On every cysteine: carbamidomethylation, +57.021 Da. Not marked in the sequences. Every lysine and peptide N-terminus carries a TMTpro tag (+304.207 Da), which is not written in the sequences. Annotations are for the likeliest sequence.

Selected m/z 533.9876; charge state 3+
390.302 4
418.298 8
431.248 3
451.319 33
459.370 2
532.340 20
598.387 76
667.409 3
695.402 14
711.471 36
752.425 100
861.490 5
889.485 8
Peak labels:
- b4, 752.425
- y2, 598.387
- y3, 711.471
- y1, 451.319
- b2, 532.340
- b3, 695.402
- b1, 418.298
- b5, 889.485
- a5, 861.490
- a1, 390.302
- a3, 667.409
Proposed peptide: INYGHLFK
Estimated probability: 99%
Other candidates: none
Chemical formula: C64[13C]14H120N14[15N]4O17 | Precursor mass error: -1.3 ppm | Matched intensity: 98% | Cleavages seen: 7 of 7 | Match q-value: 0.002 | Protein: Regulator of microtubule dynamics protein 2 (RMDN2, Q96LZ7) | Taxon: Homo sapiens

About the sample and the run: Biological source: Homo sapiens. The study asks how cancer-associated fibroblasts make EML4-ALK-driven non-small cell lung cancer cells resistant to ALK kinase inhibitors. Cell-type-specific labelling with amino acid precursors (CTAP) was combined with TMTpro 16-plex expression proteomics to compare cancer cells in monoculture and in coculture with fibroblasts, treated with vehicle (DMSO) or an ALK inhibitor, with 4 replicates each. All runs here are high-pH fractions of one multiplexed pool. Recorded for this sample: run type: fraction series; extract: whole proteome (no phospho-enrichment); tmt channels: vehicle (DMSO) or ALK inhibitor (AL1), monoculture or coculture with fibroblasts, 4 replicates each; fraction: 04. The proteins had been digested by trypsin. Instrument = Q Exactive.